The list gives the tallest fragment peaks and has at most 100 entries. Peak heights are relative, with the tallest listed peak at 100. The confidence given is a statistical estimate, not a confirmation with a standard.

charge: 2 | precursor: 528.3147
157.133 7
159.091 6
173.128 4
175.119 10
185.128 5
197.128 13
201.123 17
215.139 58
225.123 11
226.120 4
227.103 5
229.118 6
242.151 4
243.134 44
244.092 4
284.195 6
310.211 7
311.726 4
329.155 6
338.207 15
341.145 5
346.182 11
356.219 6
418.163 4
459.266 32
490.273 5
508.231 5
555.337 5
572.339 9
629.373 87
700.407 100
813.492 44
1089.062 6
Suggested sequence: ELIAGIINGR (very high)
Modified residues: none
Precursor error: +1.3 ppm
Share of listed intensity explained: 80%
Cleavages seen: 6 of 9
Organism: Aquifex aeolicus
Residues the ladder does not order: E1-L2, G5-I6, N8-G9
Fragment annotation: 175.12 y1 | 346.18 y3 | 459.27 y4 | 629.37 y6 | 700.41 y7 | 813.49 y8 | 243.13 b2 | 356.22 b3 | 329.16 y3-NH3 | 225.12 b2-H2O | 338.21 b3-H2O | 215.14 a2 | 157.13 internal IA-CO | 185.13 internal IA | 242.15 internal IAG | 284.20 internal GII

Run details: Species sampled: Aquifex aeolicus. The protease used was trypsin. Setup: Q Exactive, HCD.